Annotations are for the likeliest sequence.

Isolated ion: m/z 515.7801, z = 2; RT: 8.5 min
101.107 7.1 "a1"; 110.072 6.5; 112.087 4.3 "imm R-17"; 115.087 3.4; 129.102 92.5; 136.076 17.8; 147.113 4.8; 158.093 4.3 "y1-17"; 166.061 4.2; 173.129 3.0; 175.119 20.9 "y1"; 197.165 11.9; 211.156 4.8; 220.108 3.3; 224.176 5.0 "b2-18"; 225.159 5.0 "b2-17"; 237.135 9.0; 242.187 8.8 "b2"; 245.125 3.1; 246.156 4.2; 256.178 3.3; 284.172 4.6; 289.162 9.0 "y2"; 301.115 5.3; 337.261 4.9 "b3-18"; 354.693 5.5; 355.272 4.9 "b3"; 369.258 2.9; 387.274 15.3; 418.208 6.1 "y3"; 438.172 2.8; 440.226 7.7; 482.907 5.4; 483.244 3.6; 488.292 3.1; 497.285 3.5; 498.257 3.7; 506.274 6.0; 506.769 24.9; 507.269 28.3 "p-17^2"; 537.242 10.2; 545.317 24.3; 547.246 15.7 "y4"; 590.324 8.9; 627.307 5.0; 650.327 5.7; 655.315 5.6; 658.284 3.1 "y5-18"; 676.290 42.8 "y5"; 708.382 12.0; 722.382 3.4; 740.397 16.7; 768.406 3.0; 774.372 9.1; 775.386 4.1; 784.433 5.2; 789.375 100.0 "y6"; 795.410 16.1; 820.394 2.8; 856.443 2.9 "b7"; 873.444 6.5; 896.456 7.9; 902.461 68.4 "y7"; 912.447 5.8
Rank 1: KLIEEENR
Confidence: confident
Other contenders: none
PTMs: none
Monoisotopic mass: 1029.5455 Da
Intensity explained: 45%
Bond coverage: 7 of 7
Precursor neutral mass: 1029.546 Da

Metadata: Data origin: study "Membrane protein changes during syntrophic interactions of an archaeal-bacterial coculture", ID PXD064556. The study covers Nitratidesulfovibrio vulgaris str. Hildenborough and Methanococcus maripaludis S2. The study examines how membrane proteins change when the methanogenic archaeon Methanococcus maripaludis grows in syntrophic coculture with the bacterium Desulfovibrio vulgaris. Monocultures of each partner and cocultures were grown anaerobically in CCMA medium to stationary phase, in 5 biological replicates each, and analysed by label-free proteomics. The sample: treatment: monoculture; material: whole cells; medium: CCMA medium, anaerobic, 37 °C; time: stationary phase. Proteins were digested with trypsin. Instrument: Orbitrap Exploris 480; fragmentation: HCD.